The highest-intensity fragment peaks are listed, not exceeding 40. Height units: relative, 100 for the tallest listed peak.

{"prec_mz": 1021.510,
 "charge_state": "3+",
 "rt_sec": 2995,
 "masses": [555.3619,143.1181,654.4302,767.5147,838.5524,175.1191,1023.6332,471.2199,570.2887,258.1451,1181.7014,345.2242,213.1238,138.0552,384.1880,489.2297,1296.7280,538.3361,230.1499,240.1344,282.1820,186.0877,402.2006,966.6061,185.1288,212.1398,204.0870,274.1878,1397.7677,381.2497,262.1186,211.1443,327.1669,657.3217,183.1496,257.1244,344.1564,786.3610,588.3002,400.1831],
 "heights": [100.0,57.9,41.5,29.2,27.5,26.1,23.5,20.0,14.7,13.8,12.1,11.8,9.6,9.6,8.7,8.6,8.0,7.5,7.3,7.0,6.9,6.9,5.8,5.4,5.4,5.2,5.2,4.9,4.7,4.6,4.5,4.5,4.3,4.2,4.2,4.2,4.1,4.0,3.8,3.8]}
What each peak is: y1+ +R (175.1191); y2+ +V (274.1878); y3+ +A (345.2242); y5+ +PI (555.3619); y6+ +V (654.4302); y7+ +I (767.5147); y8+ +A (838.5524); y9+ +Q (966.6061); y10+ +G (1023.6332); y12+ +GT (1181.7014); y13+ +D (1296.7280); y14+ +T (1397.7677); b2+ +(cam)-LS (258.1451); b4+ +SG (402.2006); b5+ +S (489.2297); b6+ +V (588.3002); y5-NH3+ (538.3361); b2-H2O+ (240.1344); b3-H2O+ (327.1669); b4-H2O+ (384.1880); b5-H2O+ (471.2199); b6-H2O+ (570.2887); b7-H2O+ (657.3217); b8-H2O+ (786.3610); a1+ (143.1181); a2+ (230.1499); internal PI-CO (183.1496); internal AI (185.1288); internal GQ (186.0877); internal PI (211.1443); internal GQA (257.1244); internal NF (262.1186); internal PIA (282.1820); internal TQN (344.1564); internal AIVP (381.2497)
What it could be:
- (cam)-LSSGSVSETQNFEQNTDGTGQAIVPIAVR | moderate, 75%
Measured neutral mass: 3061.508 Da

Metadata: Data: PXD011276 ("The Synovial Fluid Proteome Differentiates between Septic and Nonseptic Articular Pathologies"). Origin (species): Equus caballus. Digestion of the proteins employed trypsin. What were the spectra measured on? Q Exactive.